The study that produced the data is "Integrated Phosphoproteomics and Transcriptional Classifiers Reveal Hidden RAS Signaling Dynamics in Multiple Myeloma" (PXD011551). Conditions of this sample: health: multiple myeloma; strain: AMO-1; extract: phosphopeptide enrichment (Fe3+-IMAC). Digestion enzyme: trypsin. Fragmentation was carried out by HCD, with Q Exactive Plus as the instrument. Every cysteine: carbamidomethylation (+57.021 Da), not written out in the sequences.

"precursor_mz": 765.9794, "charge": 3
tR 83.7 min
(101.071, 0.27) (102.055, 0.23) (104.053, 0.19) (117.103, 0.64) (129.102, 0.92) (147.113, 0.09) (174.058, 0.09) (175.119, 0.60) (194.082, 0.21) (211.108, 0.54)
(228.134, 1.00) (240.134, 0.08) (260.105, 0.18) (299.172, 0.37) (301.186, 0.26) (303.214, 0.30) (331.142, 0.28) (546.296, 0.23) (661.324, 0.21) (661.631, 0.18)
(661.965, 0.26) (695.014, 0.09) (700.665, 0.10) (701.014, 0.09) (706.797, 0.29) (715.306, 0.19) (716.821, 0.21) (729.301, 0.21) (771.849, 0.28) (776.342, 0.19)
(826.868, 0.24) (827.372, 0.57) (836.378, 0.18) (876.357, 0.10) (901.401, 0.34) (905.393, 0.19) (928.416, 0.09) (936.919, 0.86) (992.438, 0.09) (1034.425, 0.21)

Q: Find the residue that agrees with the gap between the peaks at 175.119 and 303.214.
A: The gap amounts to 128.095; the matching residue is lysine (K) at residue mass 128.095.

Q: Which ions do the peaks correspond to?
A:
y1: 175.119
y2: 303.214
y4: 546.296
y5: 661.324
y6: 776.342
y7: 905.393
y8: 1034.425
b2: 228.134
b3: 299.172
b2-NH3: 211.108
internal-QAM: 331.142
Imm-Q: 101.071
Imm-E: 102.055
Imm-M: 104.053

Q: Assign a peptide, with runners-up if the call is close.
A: VQAMQIS[Phospho]S[Phospho]EKEEDDNEKR (very strong)